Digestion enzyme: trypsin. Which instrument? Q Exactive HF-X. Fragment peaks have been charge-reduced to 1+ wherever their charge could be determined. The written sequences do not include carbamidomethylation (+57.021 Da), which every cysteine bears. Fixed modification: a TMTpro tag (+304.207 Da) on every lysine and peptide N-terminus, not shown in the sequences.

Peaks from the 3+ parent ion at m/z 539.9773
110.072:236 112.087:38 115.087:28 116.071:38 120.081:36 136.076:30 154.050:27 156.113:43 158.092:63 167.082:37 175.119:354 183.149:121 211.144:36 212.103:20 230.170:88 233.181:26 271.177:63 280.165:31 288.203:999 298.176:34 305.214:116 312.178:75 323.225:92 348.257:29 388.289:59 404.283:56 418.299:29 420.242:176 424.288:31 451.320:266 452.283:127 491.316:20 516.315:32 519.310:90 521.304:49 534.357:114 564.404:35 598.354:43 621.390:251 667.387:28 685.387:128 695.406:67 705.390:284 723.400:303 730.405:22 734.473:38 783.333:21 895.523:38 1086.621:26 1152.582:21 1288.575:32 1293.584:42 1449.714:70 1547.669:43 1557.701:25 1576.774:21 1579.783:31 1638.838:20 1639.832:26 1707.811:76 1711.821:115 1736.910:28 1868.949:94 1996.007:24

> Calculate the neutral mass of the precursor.
M = (m/z − 1.00728) × 3 = 1616.910 Da.

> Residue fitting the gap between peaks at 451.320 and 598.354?
The separation is 147.034, consistent with methionine (M) with oxidation at residue mass 147.035.

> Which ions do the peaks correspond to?
y1 451.320
y2 598.354
y3 685.387
y5 895.523
b1 452.283
b4 723.400
y2-CH4SO 534.357
y3-CH4SO 621.390
y4-CH4SO 734.473
b2-H2O 521.304
b4-H2O 705.390
a1 424.288
a4 695.406
internal-SPL-H2O 280.165
internal-SPL 298.176
F immonium 120.081
tag ion 305.214

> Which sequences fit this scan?
FSPSPLSM[Oxidation]K [99%]